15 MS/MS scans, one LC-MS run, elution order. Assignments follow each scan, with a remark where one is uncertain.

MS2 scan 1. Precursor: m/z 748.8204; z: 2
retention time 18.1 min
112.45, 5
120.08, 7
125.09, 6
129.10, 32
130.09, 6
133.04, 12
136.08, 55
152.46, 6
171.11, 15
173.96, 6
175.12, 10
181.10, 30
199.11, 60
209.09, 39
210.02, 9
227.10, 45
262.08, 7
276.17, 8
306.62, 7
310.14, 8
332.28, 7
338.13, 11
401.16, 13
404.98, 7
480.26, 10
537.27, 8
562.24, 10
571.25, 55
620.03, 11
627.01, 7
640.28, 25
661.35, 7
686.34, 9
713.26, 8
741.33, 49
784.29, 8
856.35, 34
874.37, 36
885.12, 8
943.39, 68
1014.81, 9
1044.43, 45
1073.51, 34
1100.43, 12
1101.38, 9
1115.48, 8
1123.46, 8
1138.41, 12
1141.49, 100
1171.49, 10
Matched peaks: 120.08 immonium F | 133.04 immonium C(cam) | 175.12 y(1)+ | 199.11 a(2)+ | 209.09 b(2)-H2O+ | 227.10 b(2)+ | 262.08 int. TC(cam) | 276.17 y(2)+ | 338.13 b(3)-H2O+ | 401.16 int. PTSD | 480.26 y(4)+ | 562.24 y(10)-H2O++ | 571.25 y(10)++ | 640.28 y(5)+ | 741.33 y(6)+ | 856.35 y(7)+ | 943.39 y(8)+ | 1044.43 y(9)+ | 1141.49 y(10)+
Candidate: EPEPTSDTC(cam)GFTR
Certainty: secure
Molecular formula: C61H93N17O25S
Intensity explained: 60%
Taxon: Homo sapiens
Precursor neutral mass: 1495.626 Da

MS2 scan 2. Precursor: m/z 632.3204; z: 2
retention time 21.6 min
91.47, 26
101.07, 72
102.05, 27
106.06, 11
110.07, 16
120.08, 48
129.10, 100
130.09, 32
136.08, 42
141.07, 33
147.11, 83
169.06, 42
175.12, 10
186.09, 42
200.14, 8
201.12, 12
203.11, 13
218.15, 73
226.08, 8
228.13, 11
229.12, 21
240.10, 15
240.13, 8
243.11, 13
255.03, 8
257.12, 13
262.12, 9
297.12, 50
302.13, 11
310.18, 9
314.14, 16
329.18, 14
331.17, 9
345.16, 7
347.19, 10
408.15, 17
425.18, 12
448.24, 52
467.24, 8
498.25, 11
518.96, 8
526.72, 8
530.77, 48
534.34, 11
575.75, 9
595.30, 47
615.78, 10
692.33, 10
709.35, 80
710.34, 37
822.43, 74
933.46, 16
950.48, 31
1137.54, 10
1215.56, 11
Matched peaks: 101.07 immonium Q | 102.05 immonium E | 120.08 immonium F | 129.10 y(1)-H2O+ | 130.09 y(1)-NH3+ | 147.11 y(1)+ | 169.06 b(2)-NH3+ | 186.09 b(2)+ | 200.14 y(2)-H2O+ | 201.12 y(2)-NH3+ | 218.15 y(2)+ | 228.13 int. LN | 243.11 int. NQ | 257.12 int. QQ | 262.12 int. NF | 297.12 b(3)-NH3+ | 302.13 int. TEA | 314.14 b(3)+ | 329.18 y(3)-H2O+ | 347.19 y(3)+ | 425.18 b(4)-NH3+ | 448.24 y(4)+ | 467.24 y(8)-NH3++ | 530.77 y(9)-H2O++ | 595.30 y(5)+ | 692.33 y(6)-NH3+ | 709.35 y(6)+ | 822.43 y(7)+ | 933.46 y(8)-NH3+ | 950.48 y(8)+
Candidate: ANQQLNFTEAK
Certainty: secure
Molecular formula: C54H86N16O19
Intensity explained: 74%
Taxon: Homo sapiens
Precursor neutral mass: 1262.626 Da

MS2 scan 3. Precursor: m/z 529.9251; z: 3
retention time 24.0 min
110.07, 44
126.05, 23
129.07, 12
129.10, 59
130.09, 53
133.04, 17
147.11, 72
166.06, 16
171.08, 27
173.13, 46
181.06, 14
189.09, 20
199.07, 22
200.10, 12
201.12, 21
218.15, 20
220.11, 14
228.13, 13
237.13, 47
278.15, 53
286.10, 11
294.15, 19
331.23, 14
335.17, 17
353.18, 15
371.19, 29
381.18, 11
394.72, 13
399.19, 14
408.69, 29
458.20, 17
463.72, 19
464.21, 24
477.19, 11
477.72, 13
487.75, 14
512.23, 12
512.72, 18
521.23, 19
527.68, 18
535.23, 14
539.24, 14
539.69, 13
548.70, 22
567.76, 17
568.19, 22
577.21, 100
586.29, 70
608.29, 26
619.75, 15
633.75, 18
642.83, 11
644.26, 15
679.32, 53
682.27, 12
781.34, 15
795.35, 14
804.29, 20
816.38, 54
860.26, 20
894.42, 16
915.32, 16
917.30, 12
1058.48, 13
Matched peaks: 110.07 immonium H | 129.10 y(1)-H2O+ | 130.09 y(1)-NH3+ | 133.04 immonium C(cam) | 147.11 y(1)+ | 189.09 a(2)+ | 199.07 b(2)-H2O+ | 278.15 y(2)+ | 286.10 b(3)-H2O+ | 399.19 b(4)-H2O+ | 408.69 y(7)++ | 464.21 y(8)-NH3++ | 521.23 y(9)-NH3++ | 586.29 y(10)++ | 608.29 y(5)+ | 642.83 y(11)++ | 679.32 y(6)+ | 816.38 y(7)+ | 1058.48 y(9)+
Candidate: ESSLLNQHAC(cam)AVMK
Certainty: secure
Molecular formula: C65H110N20O22S2
Intensity explained: 43%
Taxon: Homo sapiens
Precursor neutral mass: 1586.753 Da

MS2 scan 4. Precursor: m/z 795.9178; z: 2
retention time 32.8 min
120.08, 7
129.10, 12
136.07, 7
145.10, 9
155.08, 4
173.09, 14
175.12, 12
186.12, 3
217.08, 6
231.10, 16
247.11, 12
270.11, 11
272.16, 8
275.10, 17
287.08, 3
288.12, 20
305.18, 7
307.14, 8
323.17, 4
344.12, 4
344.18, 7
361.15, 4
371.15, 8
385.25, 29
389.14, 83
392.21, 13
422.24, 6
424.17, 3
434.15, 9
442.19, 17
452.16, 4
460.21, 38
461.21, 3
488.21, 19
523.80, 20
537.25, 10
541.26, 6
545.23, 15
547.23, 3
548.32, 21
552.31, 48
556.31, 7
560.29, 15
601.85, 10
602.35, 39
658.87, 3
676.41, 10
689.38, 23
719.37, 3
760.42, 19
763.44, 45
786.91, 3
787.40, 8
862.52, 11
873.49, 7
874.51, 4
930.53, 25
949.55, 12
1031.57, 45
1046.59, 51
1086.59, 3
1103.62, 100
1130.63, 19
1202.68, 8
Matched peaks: 136.07 immonium Y | 155.08 int. GP | 175.12 y(1)+ | 247.11 a(2)+ | 275.10 b(2)+ | 361.15 a(3)+ | 385.25 y(3)+ | 389.14 b(3)+ | 460.21 a(4)+ | 488.21 b(4)+ | 523.80 y(9)++ | 545.23 b(5)+ | 548.32 y(4)+ | 552.31 y(10)++ | 601.85 y(11)++ | 658.87 y(12)++ | 676.41 y(5)+ | 763.44 y(6)+ | 786.91 precursor-H2O++ | 787.40 precursor-NH3++ | 862.52 y(7)+ | 949.55 y(8)+ | 1046.59 y(9)+ | 1086.59 y(10)-NH3+ | 1103.62 y(10)+ | 1202.68 y(11)+
Candidate: (pyro)-QYNVGPSVSKYPLR
Certainty: secure
Molecular formula: C73H111N19O21
Intensity explained: 58%
Taxon: Homo sapiens
Precursor neutral mass: 1589.821 Da
Further peaks fit a co-eluting peptide: TADTAVTGLASPLSTGK (2+, m/z 795.42): 173.09 b(2)+ | 288.12 b(3)+ | 305.18 y(3)+ | 392.21 y(4)+ | 602.35 y(6)+ | 689.38 y(7)+ | 760.42 y(8)+ | 930.53 y(10)+ | 1031.57 y(11)+ | 1130.63 y(12)+

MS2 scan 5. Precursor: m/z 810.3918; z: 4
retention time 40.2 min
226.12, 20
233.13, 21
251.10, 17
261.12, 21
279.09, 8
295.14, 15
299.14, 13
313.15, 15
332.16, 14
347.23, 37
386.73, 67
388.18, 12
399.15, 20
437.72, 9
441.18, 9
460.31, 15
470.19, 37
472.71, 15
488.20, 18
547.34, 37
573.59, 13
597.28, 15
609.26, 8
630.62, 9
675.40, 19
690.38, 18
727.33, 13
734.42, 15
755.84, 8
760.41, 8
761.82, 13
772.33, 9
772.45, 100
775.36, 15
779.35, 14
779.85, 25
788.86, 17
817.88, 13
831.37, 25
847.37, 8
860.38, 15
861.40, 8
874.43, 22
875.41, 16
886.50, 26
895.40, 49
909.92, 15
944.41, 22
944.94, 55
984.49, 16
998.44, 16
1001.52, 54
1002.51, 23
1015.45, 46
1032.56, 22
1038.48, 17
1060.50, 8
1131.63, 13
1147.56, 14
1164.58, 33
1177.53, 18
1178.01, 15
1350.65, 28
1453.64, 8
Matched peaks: 226.12 int. PQ | 233.13 int. PY-CO | 251.10 int. YD-CO | 261.12 int. PY | 279.09 int. YD | 295.14 int. PQS-H2O | 313.15 int. PQS | 332.16 b(3)+ | 347.23 y(3)+ | 386.73 y(7)++ | 441.18 int. YYN | 460.31 y(4)+ | 547.34 y(5)+ | 609.26 b(5)+ | 675.40 y(6)+ | 772.33 b(6)+ | 772.45 y(7)+ | 831.37 b(14)++ | 886.50 y(8)+ | 895.40 b(15)++ | 944.94 b(16)++ | 984.49 y(9)-NH3+ | 1001.52 y(9)+ | 1015.45 b(8)+ | 1147.56 y(10)-NH3+ | 1164.58 y(10)+
Candidate: APYYNYKDPAGHFHQVWYDNPQSISLK
Certainty: secure
Molecular formula: C152H208N38O42
Intensity explained: 56%
Taxon: Homo sapiens
Precursor neutral mass: 3237.538 Da

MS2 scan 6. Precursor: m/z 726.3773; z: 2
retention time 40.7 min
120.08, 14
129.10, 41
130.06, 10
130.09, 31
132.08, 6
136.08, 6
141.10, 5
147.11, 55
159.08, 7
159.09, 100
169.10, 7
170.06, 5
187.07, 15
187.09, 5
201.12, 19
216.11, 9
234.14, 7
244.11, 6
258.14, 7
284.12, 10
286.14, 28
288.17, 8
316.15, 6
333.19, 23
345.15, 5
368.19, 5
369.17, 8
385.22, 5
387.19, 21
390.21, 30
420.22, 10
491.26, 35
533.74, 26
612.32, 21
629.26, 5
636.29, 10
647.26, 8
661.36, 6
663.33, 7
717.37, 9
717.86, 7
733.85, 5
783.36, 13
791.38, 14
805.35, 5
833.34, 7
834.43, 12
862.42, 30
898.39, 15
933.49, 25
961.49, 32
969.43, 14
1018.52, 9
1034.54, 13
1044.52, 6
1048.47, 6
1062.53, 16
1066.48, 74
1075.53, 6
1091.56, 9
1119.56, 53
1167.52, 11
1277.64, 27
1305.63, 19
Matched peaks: 120.08 immonium F | 129.10 y(1)-H2O+ | 130.09 y(1)-NH3+ | 147.11 y(1)+ | 159.08 int. TG | 159.09 immonium W | 201.12 a(2)+ | 244.11 int. GW | 258.14 int. VTG | 333.19 y(2)+ | 345.15 int. TGW | 368.19 b(3)-NH3+ | 385.22 b(3)+ | 387.19 b(6)-H2O++ | 390.21 y(3)+ | 491.26 y(4)+ | 612.32 y(10)++ | 661.36 y(6)+ | 663.33 b(5)+ | 717.37 precursor-H2O++ | 717.86 precursor-NH3++ | 791.38 b(6)+ | 862.42 b(7)+ | 933.49 a(8)+ | 961.49 b(8)+ | 1034.54 a(9)+ | 1044.52 b(9)-H2O+ | 1062.53 b(9)+ | 1091.56 a(10)+ | 1119.56 b(10)+ | 1277.64 a(11)+ | 1305.63 b(11)+
Candidate: IDRFMQAVTGWK
Certainty: secure
Molecular formula: C66H102N18O17S
Intensity explained: 65%
Taxon: Homo sapiens
Precursor neutral mass: 1450.740 Da

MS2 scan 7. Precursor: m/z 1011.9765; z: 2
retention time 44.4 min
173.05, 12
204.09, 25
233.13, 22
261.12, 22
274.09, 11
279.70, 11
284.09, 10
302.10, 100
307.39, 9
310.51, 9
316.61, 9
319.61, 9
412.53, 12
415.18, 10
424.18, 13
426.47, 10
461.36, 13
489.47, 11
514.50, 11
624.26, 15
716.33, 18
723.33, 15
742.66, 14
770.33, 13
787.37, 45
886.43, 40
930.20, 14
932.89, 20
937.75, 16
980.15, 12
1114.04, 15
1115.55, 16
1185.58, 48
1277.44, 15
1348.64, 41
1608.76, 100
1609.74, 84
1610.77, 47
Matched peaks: 173.05 b(2)+ | 233.13 int. PY-CO | 261.12 int. PY | 284.09 b(3)-H2O+ | 302.10 b(3)+ | 415.18 b(4)+ | 624.26 int. PYYAE | 716.33 y(6)+ | 723.33 int. PYYAEV | 770.33 y(7)-NH3+ | 787.37 y(7)+ | 886.43 y(8)+ | 1185.58 y(11)+ | 1348.64 y(12)+ | 1608.76 y(14)+
Candidate: DGEIPYYAEVVATNNPDR
Certainty: probable
Molecular formula: C88H131N23O32
Intensity explained: 56%
Precursor neutral mass: 2021.938 Da

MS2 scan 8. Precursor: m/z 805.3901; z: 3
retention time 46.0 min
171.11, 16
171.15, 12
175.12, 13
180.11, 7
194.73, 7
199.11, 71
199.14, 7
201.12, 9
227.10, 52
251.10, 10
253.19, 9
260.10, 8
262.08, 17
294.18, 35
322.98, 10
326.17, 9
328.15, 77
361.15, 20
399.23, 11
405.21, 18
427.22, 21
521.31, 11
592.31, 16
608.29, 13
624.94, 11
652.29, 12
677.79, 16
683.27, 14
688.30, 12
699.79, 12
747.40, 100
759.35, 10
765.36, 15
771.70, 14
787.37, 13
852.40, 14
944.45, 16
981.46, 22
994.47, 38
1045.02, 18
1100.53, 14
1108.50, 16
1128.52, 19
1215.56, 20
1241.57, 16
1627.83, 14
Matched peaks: 171.11 a(2)+ | 171.15 int. VV-CO | 199.11 b(2)+ | 199.14 int. VV | 201.12 int. VT | 227.10 int. PE | 260.10 int. C(cam)V | 262.08 int. TC(cam) | 294.18 y(2)+ | 326.17 int. PEV | 328.15 b(3)+ | 361.15 int. VTC(cam) | 405.21 y(3)-NH3+ | 427.22 b(4)+ | 521.31 y(4)+ | 688.30 b(6)+ | 747.40 y(6)+ | 787.37 b(7)+ | 994.47 y(17)++ | 1100.53 b(10)+ | 1128.52 y(9)+ | 1215.56 y(10)+
Candidate: TPEVTC(cam)VVVDVSHEDPEVQFK
Certainty: secure
Molecular formula: C105H164N26O37S
Intensity explained: 65%
Taxon: Homo sapiens
Precursor neutral mass: 2413.148 Da

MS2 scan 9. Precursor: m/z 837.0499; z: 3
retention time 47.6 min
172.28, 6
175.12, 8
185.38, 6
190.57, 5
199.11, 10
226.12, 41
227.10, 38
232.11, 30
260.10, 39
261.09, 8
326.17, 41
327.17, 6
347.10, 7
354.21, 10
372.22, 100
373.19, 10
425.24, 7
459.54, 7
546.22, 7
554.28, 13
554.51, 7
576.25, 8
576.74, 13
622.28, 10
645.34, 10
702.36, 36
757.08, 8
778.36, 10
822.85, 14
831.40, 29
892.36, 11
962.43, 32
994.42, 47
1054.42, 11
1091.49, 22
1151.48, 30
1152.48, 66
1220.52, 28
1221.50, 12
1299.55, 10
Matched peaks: 326.17 int. PEV | 347.10 int. EGC(cam) | 354.21 y(3)-H2O+ | 372.22 y(3)+ | 425.24 int. PEVV | 554.28 int. PEVVE | 622.28 b(5)+ | 645.34 y(5)+ | 702.36 y(6)+ | 831.40 y(7)+ | 962.43 y(8)+ | 994.42 b(8)+ | 1091.49 b(9)+ | 1220.52 b(10)+
Candidate: DTNKYEGWPEVVEMEGC(cam)IPQK
Certainty: probable
Molecular formula: C109H165N27O37S2
Intensity explained: 48%
Taxon: Homo sapiens
Precursor neutral mass: 2508.128 Da

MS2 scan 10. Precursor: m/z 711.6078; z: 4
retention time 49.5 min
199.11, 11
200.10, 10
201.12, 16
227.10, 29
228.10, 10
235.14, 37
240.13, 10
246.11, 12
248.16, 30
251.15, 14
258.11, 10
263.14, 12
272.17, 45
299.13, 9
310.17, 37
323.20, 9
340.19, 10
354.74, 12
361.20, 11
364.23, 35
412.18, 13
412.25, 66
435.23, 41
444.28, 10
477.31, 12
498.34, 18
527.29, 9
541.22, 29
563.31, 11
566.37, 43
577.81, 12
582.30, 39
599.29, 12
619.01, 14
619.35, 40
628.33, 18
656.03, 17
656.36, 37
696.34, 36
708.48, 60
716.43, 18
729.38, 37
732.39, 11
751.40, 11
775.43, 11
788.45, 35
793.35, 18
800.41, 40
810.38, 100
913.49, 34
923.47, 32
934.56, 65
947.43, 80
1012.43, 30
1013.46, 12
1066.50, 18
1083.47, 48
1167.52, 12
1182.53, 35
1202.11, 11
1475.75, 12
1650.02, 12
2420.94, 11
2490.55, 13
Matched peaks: 201.12 y(2)-NH3+ | 412.25 y(4)+ | 628.33 y(6)+ | 729.38 y(7)+ | 800.41 y(8)+ | 913.49 y(9)+ | 1012.43 b(8)+ | 1083.47 b(9)+ | 1182.53 b(10)+
Candidate: FYDRSDIDAVYVTTNGIIATSEPPAK
Certainty: probable
Molecular formula: C127H195N31O43
Intensity explained: 20%
Taxon: Homo sapiens
Precursor neutral mass: 2842.402 Da

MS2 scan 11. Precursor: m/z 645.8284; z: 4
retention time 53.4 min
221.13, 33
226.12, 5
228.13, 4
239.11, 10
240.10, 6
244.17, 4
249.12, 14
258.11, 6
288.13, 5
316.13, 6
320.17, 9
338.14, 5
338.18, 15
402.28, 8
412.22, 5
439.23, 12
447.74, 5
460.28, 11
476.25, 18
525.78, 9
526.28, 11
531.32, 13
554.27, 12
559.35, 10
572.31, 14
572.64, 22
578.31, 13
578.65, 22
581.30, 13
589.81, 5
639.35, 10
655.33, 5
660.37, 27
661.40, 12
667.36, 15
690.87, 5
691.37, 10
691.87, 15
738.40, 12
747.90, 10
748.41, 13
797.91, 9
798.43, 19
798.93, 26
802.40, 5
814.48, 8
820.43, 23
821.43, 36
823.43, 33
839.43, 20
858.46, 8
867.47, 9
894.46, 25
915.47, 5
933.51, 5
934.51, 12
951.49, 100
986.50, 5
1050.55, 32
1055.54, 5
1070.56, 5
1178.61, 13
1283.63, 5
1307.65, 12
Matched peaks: 221.13 a(2)+ | 228.13 int. QV | 239.11 int. TH | 240.10 int. EQ-H2O | 249.12 b(2)+ | 258.11 int. EQ | 288.13 int. TW | 316.13 int. WE | 402.28 y(3)+ | 412.22 y(6)++ | 439.23 y(7)-NH3++ | 447.74 y(7)++ | 476.25 y(8)++ | 525.78 y(9)++ | 531.32 y(4)+ | 554.27 int. PTHAF | 581.30 y(10)-NH3++ | 589.81 y(10)++ | 655.33 b(6)+ | 660.37 y(5)+ | 667.36 int. PTHAFL | 797.91 y(13)++ | 802.40 b(7)+ | 823.43 y(6)+ | 894.46 y(7)+ | 915.47 b(8)+ | 951.49 y(8)+ | 986.50 b(9)+ | 1050.55 y(9)+ | 1178.61 y(10)+ | 1307.65 y(11)+
Candidate: FTPTHAFLATWEQVGAYEEVKR
Certainty: secure
Molecular formula: C120H174N30O34
Intensity explained: 54%
Taxon: Homo sapiens
Precursor neutral mass: 2579.284 Da
Further peaks fit a co-eluting peptide: SLHTLFGDKLC(cam)TVATLR (3+, m/z 644.68): 338.18 b(3)+ | 460.28 y(4)+ | 559.35 y(5)+ | 820.43 y(7)+ | 933.51 y(8)+

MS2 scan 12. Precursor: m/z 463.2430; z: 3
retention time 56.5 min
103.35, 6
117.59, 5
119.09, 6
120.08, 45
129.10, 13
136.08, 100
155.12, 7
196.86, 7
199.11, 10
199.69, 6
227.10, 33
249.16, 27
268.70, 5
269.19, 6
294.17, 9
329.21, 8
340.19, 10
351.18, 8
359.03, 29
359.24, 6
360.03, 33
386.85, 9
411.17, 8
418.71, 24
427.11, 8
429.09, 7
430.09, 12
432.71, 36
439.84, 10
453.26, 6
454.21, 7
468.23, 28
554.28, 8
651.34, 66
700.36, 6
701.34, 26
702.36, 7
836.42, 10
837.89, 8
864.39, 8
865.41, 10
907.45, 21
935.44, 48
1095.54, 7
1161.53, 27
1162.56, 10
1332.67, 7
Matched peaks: 120.08 immonium F | 129.10 y(1)-H2O+ | 136.08 immonium Y | 432.71 y(6)++ | 468.23 y(7)++ | 864.39 y(6)+ | 935.44 y(7)+ | 1162.56 y(9)+
Candidate: KPLNAFM(ox)LYM(ox)K
Certainty: favoured
Precursor neutral mass: 1386.707 Da

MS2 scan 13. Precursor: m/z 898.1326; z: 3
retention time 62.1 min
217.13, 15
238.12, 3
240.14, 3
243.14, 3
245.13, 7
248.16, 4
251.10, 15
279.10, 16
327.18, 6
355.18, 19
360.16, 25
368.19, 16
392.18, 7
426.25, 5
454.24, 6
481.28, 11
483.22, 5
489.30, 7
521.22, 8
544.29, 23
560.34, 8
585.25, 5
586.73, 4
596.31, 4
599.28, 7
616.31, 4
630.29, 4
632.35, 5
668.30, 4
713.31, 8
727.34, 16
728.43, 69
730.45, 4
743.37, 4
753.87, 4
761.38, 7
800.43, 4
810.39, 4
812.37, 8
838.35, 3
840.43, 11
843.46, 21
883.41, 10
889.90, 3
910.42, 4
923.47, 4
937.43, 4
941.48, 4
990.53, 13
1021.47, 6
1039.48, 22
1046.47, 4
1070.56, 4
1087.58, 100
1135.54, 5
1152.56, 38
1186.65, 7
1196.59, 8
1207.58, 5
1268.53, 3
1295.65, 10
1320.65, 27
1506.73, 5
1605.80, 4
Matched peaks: 217.13 int. PF-CO | 243.14 int. IE | 245.13 int. PF | 248.16 y(2)+ | 251.10 a(2)+ | 279.10 b(2)+ | 355.18 int. PAW | 360.16 int. PFD | 368.19 int. PAAQ | 392.18 b(3)+ | 454.24 int. PAWV | 481.28 int. PAAQI | 489.30 y(4)+ | 521.22 b(4)+ | 544.29 y(10)++ | 560.34 y(5)+ | 599.28 int. PFDPAA | 616.31 b(10)-H2O++ | 668.30 b(5)+ | 728.43 y(7)+ | 753.87 b(12)++ | 843.46 y(8)+ | 990.53 y(9)+ | 1021.47 b(8)-H2O+ | 1039.48 b(8)+ | 1070.56 y(10)-NH3+ | 1087.58 y(10)+ | 1135.54 b(9)-NH3+ | 1152.56 b(9)+ | 1186.65 y(11)+ | 1320.65 b(11)+ | 1506.73 b(12)+ | 1605.80 b(13)+
Candidate: DYIEFNKEIPAWVPFDPAAQITK
Certainty: probable
Molecular formula: C128H186N28O36
Intensity explained: 75%
Taxon: Homo sapiens
Precursor neutral mass: 2691.376 Da
Further peaks fit a co-eluting peptide: GNDDHWIVDTDYDTYAVQYSC(cam)R (3+, m/z 898.38): 585.25 y(4)+ | 713.31 y(5)+ | 812.37 y(6)+ | 838.35 b(7)+ | 883.41 y(7)+ | 1046.47 y(8)+

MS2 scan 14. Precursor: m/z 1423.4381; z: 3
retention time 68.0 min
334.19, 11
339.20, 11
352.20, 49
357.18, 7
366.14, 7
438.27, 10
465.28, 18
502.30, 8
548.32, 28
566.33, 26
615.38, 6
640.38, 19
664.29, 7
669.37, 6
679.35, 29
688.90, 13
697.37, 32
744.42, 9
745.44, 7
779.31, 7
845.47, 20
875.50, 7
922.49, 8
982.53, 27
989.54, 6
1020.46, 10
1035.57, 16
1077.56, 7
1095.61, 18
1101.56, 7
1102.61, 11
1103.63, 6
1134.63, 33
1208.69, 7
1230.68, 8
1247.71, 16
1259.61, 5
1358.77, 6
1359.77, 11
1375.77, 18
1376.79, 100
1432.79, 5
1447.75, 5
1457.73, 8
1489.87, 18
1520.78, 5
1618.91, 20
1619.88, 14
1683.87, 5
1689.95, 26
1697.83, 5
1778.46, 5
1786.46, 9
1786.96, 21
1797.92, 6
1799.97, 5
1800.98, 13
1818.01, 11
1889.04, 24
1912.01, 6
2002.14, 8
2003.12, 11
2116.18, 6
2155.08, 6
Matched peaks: 334.19 b(3)-H2O+ | 339.20 int. PQL | 352.20 b(3)+ | 357.18 int. DLQ | 438.27 int. PQLV | 465.28 b(4)+ | 502.30 y(4)+ | 566.33 b(5)+ | 615.38 y(5)+ | 640.38 y(11)++ | 669.37 a(6)+ | 679.35 b(6)-H2O+ | 688.90 y(12)++ | 697.37 b(6)+ | 744.42 y(6)+ | 745.44 y(13)++ | 845.47 y(7)+ | 922.49 b(8)+ | 982.53 y(8)+ | 1035.57 b(9)+ | 1077.56 b(19)++ | 1095.61 y(9)+ | 1134.63 b(10)+ | 1208.69 y(10)+ | 1230.68 b(11)-NH3+ | 1247.71 b(11)+ | 1359.77 y(12)-NH3+ | 1375.77 b(12)+ | 1376.79 y(12)+ | 1432.79 b(13)+ | 1489.87 y(13)+ | 1618.91 y(14)+ | 1689.95 y(15)+ | 1786.46 y(32)++ | 1786.96 y(32)++ isotope | 1797.92 b(16)+ | 1800.98 y(16)-NH3+ | 1818.01 y(16)+ | 1889.04 y(17)+ | 2002.14 y(18)+
Candidate: TIHLTMPQLVLQGSYDLQDLLAQAELPAILHTELNLQK
Certainty: secure
Molecular formula: C192H315N49O58S
Intensity explained: 79%
Taxon: Homo sapiens
Precursor neutral mass: 4267.292 Da

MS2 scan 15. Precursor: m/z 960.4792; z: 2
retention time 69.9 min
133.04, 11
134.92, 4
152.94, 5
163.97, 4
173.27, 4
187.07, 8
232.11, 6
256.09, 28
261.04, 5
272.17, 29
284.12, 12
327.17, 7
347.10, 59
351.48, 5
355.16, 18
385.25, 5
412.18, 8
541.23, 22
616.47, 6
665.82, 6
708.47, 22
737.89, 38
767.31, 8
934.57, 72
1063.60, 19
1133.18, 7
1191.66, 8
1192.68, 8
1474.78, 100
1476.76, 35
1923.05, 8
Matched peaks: 133.04 immonium C(cam) | 187.07 b(2)+ | 272.17 y(2)+ | 284.12 int. PGE | 347.10 b(3)+ | 355.16 int. QEP | 385.25 y(3)+ | 412.18 int. PGEQ | 541.23 int. PGEQE | 708.47 y(6)+ | 737.89 y(13)++ | 934.57 y(8)+ | 1063.60 y(9)+ | 1191.66 y(10)+ | 1474.78 y(13)+
Candidate: GEC(cam)VPGEQEPEPILIPR
Certainty: secure
Molecular formula: C83H134N22O28S
Intensity explained: 75%
Taxon: Homo sapiens
Precursor neutral mass: 1918.944 Da

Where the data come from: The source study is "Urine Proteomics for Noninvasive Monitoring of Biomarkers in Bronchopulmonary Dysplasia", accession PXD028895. Taxon: Homo sapiens. The sample: material: urine; time: within 72 hours of birth; extract: MStern Blotting tryptic digest. Cleavage enzyme: trypsin. The fragmentation method was HCD, and the measurements were made on Q Exactive.